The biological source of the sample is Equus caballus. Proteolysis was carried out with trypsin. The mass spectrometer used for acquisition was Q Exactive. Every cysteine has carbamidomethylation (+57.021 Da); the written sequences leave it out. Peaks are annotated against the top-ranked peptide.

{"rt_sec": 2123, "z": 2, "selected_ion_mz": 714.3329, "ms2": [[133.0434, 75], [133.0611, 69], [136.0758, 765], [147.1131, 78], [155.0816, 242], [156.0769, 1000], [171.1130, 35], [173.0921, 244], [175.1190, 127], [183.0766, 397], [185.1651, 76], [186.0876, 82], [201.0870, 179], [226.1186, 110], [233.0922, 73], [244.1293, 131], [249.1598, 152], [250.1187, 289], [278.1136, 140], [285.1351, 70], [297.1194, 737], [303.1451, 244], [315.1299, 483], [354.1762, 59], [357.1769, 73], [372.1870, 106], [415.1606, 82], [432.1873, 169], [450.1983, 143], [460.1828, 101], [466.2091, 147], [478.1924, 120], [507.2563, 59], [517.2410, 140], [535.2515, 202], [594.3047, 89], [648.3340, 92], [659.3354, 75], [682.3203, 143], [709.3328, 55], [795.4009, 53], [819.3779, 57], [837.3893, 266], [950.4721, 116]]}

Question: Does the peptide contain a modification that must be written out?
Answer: No reportable modification.

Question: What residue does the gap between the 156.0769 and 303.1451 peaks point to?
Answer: The gap comes to 147.0682. The residue that fits is phenylalanine (F), residue mass 147.0684.

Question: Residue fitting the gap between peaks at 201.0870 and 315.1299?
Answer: A difference of 114.0429 is observed; it matches asparagine (N), residue mass 114.0429.

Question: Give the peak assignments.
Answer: 156.0769 y1, 303.1451 y2, 466.2091 y3, 594.3047 y4, 709.3328 y5, 837.3893 y7, 950.4721 y8, 201.0870 b2, 315.1299 b3, 478.1924 b4, 285.1351 y2-H2O, 819.3779 y7-H2O, 183.0766 b2-H2O, 297.1194 b3-H2O, 460.1828 b4-H2O, 173.0921 a2, 450.1983 a4, 171.1130 int IG, 186.0876 int AN, 244.1293 int DK, 250.1187 int NY-CO, 278.1136 int NY, 357.1769 int IGAD, 372.1870 int GADK, 136.0758 imm(Y)

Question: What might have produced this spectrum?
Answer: EANYIGADKYFH
Probability correct: 0.99

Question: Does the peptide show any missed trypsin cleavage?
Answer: No cut occurred after K9, so the count is 1.

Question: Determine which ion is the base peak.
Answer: The ion y1 gives the peak at m/z 156.0769; it corresponds to the last residue (H), charge 1+.